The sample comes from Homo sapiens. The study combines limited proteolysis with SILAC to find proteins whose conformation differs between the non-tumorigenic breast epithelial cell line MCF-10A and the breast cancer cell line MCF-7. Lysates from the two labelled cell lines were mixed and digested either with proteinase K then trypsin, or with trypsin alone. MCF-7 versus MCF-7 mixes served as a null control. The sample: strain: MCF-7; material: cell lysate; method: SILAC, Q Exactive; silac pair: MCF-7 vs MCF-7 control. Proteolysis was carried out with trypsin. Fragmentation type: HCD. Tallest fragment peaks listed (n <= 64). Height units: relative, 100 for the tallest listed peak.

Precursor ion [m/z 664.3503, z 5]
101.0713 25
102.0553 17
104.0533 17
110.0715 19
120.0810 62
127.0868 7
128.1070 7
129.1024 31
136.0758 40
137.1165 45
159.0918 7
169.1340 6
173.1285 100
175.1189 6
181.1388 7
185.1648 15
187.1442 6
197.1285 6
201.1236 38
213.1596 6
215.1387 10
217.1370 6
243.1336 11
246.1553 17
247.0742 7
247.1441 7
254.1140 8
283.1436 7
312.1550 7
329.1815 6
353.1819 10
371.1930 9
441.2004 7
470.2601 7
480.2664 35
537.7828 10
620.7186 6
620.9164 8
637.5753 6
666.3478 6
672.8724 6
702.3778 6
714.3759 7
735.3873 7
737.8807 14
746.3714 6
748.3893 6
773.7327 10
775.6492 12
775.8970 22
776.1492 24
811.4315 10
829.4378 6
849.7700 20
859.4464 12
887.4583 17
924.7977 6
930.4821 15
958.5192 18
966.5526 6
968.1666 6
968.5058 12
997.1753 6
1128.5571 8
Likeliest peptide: TVQSLEIDLDSMRNLKASLEN[+0.9840]SLREVEAR (95%)
Elemental formula: C138H237N41O51S; Error: +6.6 ppm; Explained intensity: 43%; Source protein: Keratin, type I cytoskeletal 18 (KRT18, P05783); Location: 302-330; Observed mass: 3316.715 Da
Labelled peaks: 101.0713 -> imm. Q | 102.0553 -> imm. E | 104.0533 -> imm. M | 173.1285 -> a(2) | 175.1189 -> y(1) | 201.1236 -> b(2) | 246.1553 -> y(2) | 312.1550 -> b(3)-NH3 | 329.1815 -> b(3) | 480.2664 -> y(8)^2 | 537.7828 -> y(9)^2 | 735.3873 -> y(19)^3 | 737.8807 -> y(13)^2 | 773.7327 -> y(20)^3 | 811.4315 -> y(21)^3 | 849.7700 -> y(22)^3 | 887.4583 -> y(23)^3 | 930.4821 -> y(24)^3 | 968.1666 -> y(25)^3 | 968.5058 -> y(25)^3+i | 997.1753 -> y(26)^3